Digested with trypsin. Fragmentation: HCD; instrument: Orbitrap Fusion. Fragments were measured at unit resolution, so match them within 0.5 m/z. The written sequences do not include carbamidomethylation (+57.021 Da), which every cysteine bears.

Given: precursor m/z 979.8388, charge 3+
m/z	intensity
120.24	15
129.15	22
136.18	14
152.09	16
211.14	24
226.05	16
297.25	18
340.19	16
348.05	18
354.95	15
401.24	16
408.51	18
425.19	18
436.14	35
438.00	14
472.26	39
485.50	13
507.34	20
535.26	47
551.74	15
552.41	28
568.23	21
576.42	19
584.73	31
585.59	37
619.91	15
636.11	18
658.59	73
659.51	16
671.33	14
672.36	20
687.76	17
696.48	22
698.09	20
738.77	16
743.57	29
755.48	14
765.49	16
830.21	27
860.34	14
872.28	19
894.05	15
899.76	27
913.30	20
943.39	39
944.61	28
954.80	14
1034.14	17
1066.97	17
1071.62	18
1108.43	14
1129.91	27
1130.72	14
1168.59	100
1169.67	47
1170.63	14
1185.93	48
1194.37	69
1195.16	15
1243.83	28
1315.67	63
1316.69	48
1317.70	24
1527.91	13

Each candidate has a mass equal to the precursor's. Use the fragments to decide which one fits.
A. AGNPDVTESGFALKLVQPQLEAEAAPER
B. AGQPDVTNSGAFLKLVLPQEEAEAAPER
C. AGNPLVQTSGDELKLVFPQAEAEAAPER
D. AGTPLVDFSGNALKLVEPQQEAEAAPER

C - AGNPLVQTSGDELKLVFPQAEAEAAPER. b and y ions matched in the spectrum: 11 for A, 12 for B, 18 for C and 10 for D.

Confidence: confident, 99%
Peak identities: [(1168.59, "y11"), (658.59, "y12++"), (1315.67, "y12"), (1316.69, "y12 isotope"), (535.26, "b6-NH3"), (472.26, "y4"), (943.39, "y9"), (743.57, "y7"), (552.41, "b6"), (1129.91, "y21++"), (129.15, "b2"), (672.36, "y6"), (1071.62, "y10"), (340.19, "b4"), (401.24, "y3"), (226.05, "b3-NH3"), (120.24, "Imm-F"), (755.48, "y14-H2O++"), (1527.91, "y14")]